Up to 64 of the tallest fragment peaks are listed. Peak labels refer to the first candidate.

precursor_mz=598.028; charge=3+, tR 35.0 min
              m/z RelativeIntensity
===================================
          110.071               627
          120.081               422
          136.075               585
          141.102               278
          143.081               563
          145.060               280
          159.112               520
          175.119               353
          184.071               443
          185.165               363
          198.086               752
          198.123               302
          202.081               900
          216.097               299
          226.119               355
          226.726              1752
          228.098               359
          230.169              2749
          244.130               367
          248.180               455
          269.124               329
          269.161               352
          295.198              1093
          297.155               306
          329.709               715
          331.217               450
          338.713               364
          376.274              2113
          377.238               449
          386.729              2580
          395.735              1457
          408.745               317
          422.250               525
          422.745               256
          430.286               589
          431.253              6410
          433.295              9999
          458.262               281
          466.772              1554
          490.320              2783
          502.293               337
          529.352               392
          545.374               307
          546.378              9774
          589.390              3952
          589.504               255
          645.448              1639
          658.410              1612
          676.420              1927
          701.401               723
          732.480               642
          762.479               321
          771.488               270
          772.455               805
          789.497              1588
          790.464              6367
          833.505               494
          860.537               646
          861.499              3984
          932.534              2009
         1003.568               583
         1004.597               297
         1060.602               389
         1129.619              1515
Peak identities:
120.081 → imm F
143.081 → AA internal
145.060 → GS internal
184.071 → SN-18 internal
198.086 → AGS-18 internal
202.081 → SN internal
216.097 → AGS internal
226.119 → GSV-18 internal
230.169 → cleaved tag
244.130 → GSV internal
376.274 → y1
377.238 → b1
433.295 → y2
490.320 → b2
529.352 → y3-17
546.378 → y3
589.390 → b3
645.448 → y4
658.410 → b4-18
676.420 → b4
732.480 → y5
762.479 → a5
771.488 → y6-18
772.455 → b5-18
789.497 → y6
790.464 → b5
833.505 → a6
860.537 → y7
861.499 → b6
932.534 → b7
1003.568 → b8
1060.602 → b9
1129.619 → b10-18
Top hit: [TMT6plex]-FLVSNAAAGSVIGK[TMT6plex] (prob. 0.99)
Chemical formula: C76[13C]8H140N18[15N]2O22
Theoretical neutral mass: 1791.0660 Da
Intensity explained: 71%
Observed mass: 1791.062 Da
Order taken from the database: none

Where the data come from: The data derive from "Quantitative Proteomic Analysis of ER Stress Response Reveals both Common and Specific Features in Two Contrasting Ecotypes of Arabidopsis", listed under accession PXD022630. Species: Arabidopsis thaliana. Conditions of this sample: material: whole seedlings. The digesting enzyme was trypsin. Instrument: Q Exactive (fragmentation by HCD).